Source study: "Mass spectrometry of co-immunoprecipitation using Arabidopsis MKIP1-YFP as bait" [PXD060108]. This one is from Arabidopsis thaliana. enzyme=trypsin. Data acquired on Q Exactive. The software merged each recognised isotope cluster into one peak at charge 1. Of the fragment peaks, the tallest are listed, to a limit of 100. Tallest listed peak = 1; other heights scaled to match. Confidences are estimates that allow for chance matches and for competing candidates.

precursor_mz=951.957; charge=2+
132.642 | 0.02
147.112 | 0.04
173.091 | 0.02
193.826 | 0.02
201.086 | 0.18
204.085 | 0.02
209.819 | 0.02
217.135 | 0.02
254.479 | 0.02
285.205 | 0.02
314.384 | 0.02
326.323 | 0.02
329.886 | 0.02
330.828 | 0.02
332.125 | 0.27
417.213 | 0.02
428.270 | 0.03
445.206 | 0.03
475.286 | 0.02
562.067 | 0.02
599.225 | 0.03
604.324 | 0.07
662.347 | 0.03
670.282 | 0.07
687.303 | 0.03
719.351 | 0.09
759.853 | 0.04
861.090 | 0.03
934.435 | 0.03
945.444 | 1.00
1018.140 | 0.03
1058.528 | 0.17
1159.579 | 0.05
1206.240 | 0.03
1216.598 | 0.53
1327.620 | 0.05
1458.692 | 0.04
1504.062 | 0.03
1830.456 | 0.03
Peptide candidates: {"AEMLNQGTLPEDEQSLK": "firm, 99%"}
Mods: none
Formula: C79H131N21O31S
Explained intensity: 84%
Order not shown by the fragments: A1-E2, N5-Q6, P10-E11, Q14-L16
Labelled peaks: 147.112 -> y1 +K; 475.286 -> y4 +QSL; 604.324 -> y5 +E; 719.351 -> y6 +D; 945.444 -> y8 +PE; 1058.528 -> y9 +L; 1159.579 -> y10 +T; 1216.598 -> y11 +G; 1458.692 -> y13 +NQ; 201.086 -> b2 +AE; 332.125 -> b3 +M; 445.206 -> b4 +L; 687.303 -> b6 +NQ; 1327.620 -> y12-NH3; 670.282 -> b6-NH3; 173.091 -> a2; 417.213 -> a4; 599.225 -> int PEDEQ